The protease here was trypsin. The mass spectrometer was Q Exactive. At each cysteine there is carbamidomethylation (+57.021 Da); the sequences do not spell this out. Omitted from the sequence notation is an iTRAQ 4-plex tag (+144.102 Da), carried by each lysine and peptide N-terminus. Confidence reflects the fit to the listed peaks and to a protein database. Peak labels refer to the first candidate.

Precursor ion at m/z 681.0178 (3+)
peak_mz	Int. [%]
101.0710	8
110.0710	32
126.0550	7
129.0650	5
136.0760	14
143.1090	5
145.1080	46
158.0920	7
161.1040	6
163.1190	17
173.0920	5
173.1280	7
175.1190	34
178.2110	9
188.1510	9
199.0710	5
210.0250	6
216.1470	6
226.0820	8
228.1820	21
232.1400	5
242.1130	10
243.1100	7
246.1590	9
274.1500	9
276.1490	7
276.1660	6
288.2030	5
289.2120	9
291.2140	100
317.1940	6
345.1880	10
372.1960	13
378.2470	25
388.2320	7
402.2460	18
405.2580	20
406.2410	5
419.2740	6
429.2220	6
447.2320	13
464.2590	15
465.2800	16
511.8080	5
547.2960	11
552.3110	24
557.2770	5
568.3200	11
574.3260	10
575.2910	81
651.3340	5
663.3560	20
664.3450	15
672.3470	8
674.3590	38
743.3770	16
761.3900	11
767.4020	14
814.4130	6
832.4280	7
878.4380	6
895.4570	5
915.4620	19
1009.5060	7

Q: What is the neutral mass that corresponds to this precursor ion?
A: Neutral mass: 2040.032 Da; formula: (m/z − 1.00728) × 3.

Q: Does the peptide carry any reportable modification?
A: The answer is no.

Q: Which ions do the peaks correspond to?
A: 291.2140 (y1); 575.2910 (b5); 145.1080 (intact tag); 674.3590 (b6); 378.2470 (y2); 552.3110 (y4); 915.4620 (b9-H2O); 465.2800 (y3); 743.3770 (b7-H2O); 767.4020 (y6); 447.2320 (b4); 372.1960 (b3-H2O); 761.3900 (b7); 547.2960 (a5); 101.0710 (immonium Q); 832.4280 (b8); 1009.5060 (y8); 243.1100 (internal-NQ); 429.2220 (b4-H2O); 814.4130 (b8-H2O); 878.4380 (y7-NH3); 895.4570 (y7); 173.0920 (internal-AT); 557.2770 (b5-H2O)

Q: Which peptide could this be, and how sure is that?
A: GTSGQVSATVNQSQSSSK 99%

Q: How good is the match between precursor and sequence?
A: Expected m/z 681.0182; deviation -0.6 ppm.

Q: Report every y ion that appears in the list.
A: y1, y2, y3, y4, y6, y7 and y8.